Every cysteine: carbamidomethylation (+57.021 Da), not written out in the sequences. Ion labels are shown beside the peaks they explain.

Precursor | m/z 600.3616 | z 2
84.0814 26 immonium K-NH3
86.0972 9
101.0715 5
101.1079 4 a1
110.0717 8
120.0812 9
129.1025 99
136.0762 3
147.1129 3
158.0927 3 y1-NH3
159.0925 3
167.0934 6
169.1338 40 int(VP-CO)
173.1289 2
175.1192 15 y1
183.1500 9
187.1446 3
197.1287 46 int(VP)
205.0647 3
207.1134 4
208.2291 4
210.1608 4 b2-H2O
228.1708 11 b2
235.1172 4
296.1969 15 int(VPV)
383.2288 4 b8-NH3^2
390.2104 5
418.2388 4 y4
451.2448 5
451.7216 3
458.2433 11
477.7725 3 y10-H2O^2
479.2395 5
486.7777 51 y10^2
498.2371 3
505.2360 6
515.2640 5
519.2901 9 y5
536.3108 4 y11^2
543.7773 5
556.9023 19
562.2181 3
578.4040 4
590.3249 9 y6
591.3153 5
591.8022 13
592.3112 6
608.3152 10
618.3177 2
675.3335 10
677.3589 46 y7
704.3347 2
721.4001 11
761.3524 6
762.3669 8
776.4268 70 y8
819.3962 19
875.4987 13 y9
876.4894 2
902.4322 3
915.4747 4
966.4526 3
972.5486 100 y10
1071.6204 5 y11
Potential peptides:
1. KVPVVSATGSVR [99%]
Modified residues: none | Molecular formula: C52H94N16O16 | Calculated monoisotopic mass: 1198.7034 Da | Share of listed intensity explained: 58% | Backbone bonds with an ion: 9 of 11 | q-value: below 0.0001 | Order taken from the database: G9-V11

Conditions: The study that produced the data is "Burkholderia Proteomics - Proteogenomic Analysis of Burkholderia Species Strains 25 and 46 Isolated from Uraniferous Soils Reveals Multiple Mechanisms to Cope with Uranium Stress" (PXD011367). Origin (species): Burkholderia sp. H5.7(2011). The proteins were cleaved with trypsin. Instrument of acquisition: Q Exactive.